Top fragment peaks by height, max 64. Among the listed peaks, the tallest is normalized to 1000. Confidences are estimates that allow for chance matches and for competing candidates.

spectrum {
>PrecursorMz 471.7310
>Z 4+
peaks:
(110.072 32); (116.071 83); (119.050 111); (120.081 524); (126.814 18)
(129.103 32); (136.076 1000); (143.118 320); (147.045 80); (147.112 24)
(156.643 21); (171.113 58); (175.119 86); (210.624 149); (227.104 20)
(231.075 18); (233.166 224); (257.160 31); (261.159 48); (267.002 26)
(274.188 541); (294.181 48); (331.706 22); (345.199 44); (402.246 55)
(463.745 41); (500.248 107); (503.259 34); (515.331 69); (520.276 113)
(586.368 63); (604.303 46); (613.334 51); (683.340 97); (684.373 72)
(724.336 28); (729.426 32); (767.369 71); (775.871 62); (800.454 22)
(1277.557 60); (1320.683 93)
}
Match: YGIDDIRHFYTNDVR (99%)
Modifications: none | Intensity explained: 64% | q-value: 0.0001 | Measured neutral mass: 1882.895 Da
Peaks accounted for: 110.072 = immonium H, 120.081 = immonium F, 136.076 = immonium Y, 143.118 = int. GI-CO, 171.113 = int. GI, 175.119 = y1, 257.160 = y2-NH3, 274.188 = y2, 500.248 = int. DDIR, 503.259 = y4, 604.303 = y5, 767.369 = y6, 775.871 = y12 2+, 1320.683 = y10

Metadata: Sample source (organism): Bacillus subtilis subsp. subtilis str. 168. Recorded for this sample: strain: 168. Protein digestion was performed with trypsin. The instrument in this experiment was Q Exactive.